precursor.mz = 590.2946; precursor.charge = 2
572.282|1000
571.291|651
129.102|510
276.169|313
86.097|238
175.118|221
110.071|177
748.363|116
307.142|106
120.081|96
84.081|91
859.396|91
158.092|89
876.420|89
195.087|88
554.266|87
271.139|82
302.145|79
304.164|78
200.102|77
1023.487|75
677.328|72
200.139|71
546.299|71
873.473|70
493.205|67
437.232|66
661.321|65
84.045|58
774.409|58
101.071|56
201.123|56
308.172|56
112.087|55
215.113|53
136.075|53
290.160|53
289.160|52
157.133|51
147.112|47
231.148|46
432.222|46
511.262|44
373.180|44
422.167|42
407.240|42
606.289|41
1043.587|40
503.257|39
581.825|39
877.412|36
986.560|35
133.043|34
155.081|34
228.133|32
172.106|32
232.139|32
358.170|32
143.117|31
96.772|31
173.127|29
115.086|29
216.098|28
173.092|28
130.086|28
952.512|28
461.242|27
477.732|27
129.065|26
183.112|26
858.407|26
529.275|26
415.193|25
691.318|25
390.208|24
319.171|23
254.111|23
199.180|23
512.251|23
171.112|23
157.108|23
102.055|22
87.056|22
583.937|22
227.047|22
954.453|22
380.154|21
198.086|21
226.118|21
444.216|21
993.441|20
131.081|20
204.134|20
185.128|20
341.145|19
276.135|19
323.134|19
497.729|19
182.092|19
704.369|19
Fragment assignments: 147.112: y1 +K; 307.142: y2 +C(cam); 422.167: y3 +D; 493.205: y4 +A; 606.289: y5 +L; 677.328: y6 +A; 748.363: y7 +A; 876.420: y8 +Q; 1023.487: y9 +F; 512.251: y9^2+; 304.164: b2 +(cam)-VF; 432.222: b3 +Q; 503.257: b4 +A; 130.086: y1-NH3; 858.407: y8-H2O; 859.396: y8-NH3; 415.193: b3-NH3; 129.102: a1; 276.169: a2; 271.139: QAA internal; 84.045: imm(Q-NH3); 84.081: imm(K-NH3); 86.097: imm(L/I); 101.071: imm(Q); 120.081: imm(F); 133.043: imm(C(cam))
Putative IDs:
* (cam)-VFQAALADC(cam)K (85%)
Chemical formula: C51H82N14O16S; Calculated mass: 1178.5754 Da; Mass error: -0.6 ppm; Share of listed intensity explained: 35%; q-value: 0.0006; Residues the ladder does not order: none

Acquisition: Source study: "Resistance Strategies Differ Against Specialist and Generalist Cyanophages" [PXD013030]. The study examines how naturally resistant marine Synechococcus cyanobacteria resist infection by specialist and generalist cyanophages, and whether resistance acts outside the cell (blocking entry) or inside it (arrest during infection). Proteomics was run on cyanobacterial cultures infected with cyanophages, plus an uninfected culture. Conditions of this sample: organism: Synechococcus; treatment: cyanophage infection. The proteins underwent trypsin digestion. How were the spectra acquired? On Q Exactive, using HCD.